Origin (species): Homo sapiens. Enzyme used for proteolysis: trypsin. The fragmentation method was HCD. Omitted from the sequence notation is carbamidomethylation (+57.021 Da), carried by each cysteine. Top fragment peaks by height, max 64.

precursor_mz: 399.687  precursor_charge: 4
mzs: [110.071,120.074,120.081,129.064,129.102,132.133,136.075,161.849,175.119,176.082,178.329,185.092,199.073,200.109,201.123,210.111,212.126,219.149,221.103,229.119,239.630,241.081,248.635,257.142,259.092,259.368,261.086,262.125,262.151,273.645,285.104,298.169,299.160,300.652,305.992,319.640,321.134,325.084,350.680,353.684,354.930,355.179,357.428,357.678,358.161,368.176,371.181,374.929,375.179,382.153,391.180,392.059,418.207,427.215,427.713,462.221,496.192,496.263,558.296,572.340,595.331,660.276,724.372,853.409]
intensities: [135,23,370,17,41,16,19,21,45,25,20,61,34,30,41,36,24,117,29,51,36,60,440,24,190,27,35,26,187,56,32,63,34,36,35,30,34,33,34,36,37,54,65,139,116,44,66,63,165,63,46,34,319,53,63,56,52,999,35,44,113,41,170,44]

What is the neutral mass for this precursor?
1594.719 Da, from (m/z − 1.00728) × 4.

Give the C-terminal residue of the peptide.
Arginine (R).

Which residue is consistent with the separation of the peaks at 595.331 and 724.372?
The gap is 129.041, which matches glutamate (E), residue mass 129.043.

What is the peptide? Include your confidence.
DPM[Oxidation]HFVEEVPHSR, 99%

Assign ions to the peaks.
496.263 → y4
248.635 → y4²⁺
120.081 → imm F
418.207 → y7-H2O²⁺
259.092 → internal-EE
262.151 → y2
724.372 → y6
110.071 → imm H
358.161 → internal-VEE
595.331 → y5
298.169 → y5²⁺
382.153 → internal-PM[Oxidation]H
185.092 → a2
241.081 → internal-EE-H2O
427.215 → y7²⁺
229.119 → internal-VE
175.119 → y1
853.409 → y7
201.123 → internal-VE-CO
239.630 → y4-H2O²⁺
353.684 → y6-H2O²⁺
285.104 → internal-M[Oxidation]H
200.109 → y3²⁺

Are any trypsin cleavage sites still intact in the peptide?
It has none.

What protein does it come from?
Ribitol-5-phosphate transferase FKTN (FKTN, O75072), residues 234 to 246.

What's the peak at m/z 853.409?
The ion at m/z 853.409 is y7, corresponding to the last 7 residues (EEVPHSR), charge 1+.